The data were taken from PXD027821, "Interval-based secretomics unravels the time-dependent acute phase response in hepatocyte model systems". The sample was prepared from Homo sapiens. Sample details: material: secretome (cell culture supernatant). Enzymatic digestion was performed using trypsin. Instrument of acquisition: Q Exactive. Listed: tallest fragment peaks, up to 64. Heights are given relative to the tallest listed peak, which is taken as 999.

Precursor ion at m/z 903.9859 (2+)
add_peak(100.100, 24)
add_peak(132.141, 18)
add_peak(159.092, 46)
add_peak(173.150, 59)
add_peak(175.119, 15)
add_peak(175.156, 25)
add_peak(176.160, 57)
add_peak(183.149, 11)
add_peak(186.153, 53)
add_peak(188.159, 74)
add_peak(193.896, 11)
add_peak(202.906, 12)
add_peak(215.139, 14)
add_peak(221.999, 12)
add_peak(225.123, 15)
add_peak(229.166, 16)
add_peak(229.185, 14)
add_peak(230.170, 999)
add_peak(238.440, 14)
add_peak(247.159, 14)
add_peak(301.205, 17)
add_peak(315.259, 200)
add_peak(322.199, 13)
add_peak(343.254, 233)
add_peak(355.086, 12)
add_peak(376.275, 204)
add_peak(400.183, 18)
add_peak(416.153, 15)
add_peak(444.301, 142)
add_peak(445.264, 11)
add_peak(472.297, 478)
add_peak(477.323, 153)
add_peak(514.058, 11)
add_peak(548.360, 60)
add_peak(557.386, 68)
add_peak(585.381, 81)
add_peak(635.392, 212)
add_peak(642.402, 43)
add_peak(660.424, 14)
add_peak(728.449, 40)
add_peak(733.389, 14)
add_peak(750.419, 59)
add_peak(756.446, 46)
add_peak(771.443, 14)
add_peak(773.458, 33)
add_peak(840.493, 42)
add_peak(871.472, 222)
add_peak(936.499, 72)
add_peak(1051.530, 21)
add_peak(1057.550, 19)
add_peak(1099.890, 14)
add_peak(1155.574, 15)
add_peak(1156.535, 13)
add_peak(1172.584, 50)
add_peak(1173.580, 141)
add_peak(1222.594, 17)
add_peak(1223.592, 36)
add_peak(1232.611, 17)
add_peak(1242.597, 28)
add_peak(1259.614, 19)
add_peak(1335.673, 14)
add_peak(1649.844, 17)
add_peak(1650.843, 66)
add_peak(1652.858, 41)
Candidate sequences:
* (tmt)-LELGNDWDSATK(tmt) 99%
Molecular formula: C74[13C]8H129N17[15N]2O26
Calculated mass: 1805.9565 Da
Precursor error: +0.4 ppm
Matched intensity: 77%
Cleavages seen: 11 of 11
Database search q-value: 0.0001
From protein: Protein mono-ADP-ribosyltransferase PARP4 (PARP4, Q9UKK3)
Location: 1690-1701
Organism: Homo sapiens
Residues whose order the peaks leave open: none
Fragment assignments:
  159.092 imm. W
  230.170 cleaved tag
  315.259 a1
  343.254 b1
  376.275 y1
  400.183 internal LGND
  444.301 a2
  472.297 b2
  477.323 y2
  548.360 y3
  557.386 a3
  585.381 b3
  635.392 y4
  642.402 b4
  728.449 a5
  733.389 y5-NH3
  750.419 y5
  756.446 b5
  871.472 b6
  936.499 y6
  1051.530 y7
  1057.550 b7
  1172.584 b8
  1222.594 y9
  1259.614 b9
  1335.673 y10